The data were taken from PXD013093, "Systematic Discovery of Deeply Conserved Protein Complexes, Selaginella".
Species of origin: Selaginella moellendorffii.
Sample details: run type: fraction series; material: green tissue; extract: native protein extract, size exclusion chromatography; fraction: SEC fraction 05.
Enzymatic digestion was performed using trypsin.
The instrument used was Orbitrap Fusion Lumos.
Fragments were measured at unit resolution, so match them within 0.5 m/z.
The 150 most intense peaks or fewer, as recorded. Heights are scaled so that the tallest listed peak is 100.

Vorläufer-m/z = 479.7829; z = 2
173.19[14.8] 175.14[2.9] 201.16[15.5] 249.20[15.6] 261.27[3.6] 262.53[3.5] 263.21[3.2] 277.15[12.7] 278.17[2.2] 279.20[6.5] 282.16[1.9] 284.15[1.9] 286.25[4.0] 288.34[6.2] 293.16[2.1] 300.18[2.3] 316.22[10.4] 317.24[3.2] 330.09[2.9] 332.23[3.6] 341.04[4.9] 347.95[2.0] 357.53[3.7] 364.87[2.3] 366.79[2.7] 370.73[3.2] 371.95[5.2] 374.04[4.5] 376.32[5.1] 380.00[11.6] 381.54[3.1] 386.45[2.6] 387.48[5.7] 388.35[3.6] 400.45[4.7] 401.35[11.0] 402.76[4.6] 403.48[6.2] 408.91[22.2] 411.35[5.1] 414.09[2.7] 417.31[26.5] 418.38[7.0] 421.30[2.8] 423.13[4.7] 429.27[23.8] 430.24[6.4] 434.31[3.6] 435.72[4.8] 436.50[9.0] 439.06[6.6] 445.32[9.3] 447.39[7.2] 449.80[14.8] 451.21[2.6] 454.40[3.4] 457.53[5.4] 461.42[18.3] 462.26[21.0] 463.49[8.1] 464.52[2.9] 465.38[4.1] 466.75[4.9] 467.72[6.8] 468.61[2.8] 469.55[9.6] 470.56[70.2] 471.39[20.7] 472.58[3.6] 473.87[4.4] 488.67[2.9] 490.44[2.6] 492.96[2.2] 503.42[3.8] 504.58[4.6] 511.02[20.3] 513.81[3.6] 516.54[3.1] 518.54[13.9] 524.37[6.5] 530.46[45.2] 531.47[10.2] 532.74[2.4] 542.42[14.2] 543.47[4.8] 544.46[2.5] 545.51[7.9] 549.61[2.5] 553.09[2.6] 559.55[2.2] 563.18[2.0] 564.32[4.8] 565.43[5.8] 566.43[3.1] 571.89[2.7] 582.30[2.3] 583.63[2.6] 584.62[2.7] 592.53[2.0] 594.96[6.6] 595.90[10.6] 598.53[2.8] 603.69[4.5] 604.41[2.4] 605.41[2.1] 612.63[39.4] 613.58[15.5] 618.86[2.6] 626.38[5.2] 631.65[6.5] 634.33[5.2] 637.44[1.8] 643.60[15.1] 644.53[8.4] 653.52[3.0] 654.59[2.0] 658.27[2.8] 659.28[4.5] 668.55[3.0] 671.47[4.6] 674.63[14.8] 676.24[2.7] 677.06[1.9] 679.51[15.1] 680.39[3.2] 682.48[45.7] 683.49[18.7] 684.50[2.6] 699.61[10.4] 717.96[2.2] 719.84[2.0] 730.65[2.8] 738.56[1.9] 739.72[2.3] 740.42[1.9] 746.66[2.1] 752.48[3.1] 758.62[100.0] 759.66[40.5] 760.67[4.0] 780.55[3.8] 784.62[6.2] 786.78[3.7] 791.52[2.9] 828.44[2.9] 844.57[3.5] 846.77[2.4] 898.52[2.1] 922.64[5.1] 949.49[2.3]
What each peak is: 175.14 = y1 | 417.31 = y3 | 530.46 = y4 | 643.60 = y5 | 758.62 = y6 | 380.00 = y6^2 | 436.50 = y7^2 | 201.16 = b2 | 316.22 = b3 | 429.27 = b4 | 542.42 = b5 | 671.47 = b6 | 784.62 = b7 | 411.35 = b4-18 | 173.19 = a2 | 470.56 = precursor-18^2 | 418.38 = y3+i | 430.24 = b4+i | 531.47 = y4+i | 543.47 = b5+i | 644.53 = y5+i | 759.66 = y6+i
ID: SLDLIELR [almost certain, 99%]
Mods: none
Precursor error: +1.8 ppm
Bonds covered: 7 of 7
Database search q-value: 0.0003
Measured neutral mass: 957.551 Da
Residues whose order the peaks leave open: none